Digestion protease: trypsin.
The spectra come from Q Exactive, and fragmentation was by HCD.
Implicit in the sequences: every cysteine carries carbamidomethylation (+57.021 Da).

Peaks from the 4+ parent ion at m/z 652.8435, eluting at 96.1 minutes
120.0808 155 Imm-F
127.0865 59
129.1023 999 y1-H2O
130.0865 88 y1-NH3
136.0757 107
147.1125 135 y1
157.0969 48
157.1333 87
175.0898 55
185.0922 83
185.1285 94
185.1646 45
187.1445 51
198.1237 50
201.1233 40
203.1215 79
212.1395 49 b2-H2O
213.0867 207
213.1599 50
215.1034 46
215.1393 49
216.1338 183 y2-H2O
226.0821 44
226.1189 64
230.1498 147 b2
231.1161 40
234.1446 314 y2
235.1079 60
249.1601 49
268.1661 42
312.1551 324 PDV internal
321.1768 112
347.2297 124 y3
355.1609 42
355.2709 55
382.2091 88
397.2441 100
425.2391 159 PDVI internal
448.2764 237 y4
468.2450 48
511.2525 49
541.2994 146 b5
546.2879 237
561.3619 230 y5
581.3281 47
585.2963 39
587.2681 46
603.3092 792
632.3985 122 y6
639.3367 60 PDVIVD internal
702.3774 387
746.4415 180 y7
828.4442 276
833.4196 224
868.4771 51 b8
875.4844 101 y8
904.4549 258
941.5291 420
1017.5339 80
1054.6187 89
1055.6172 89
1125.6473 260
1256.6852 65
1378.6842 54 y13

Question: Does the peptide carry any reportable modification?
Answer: No, none.

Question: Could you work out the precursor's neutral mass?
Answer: 2607.345 Da, which is the difference m/z − 1.00728 multiplied by 4.

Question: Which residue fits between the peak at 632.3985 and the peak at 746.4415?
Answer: The two peaks differ by 114.0430; this matches asparagine (N), residue mass 114.0429.

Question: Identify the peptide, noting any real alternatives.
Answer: TKPDVIVDFSKPSSTMENALTISK [very high]

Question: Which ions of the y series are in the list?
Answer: y1, y2, y3, y4, y5, y6, y7, y8 and y13.

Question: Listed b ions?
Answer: b2, b5 and b8.

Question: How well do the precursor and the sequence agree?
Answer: Expected m/z 652.8439; deviation -0.6 ppm.

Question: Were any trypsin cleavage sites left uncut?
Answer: None.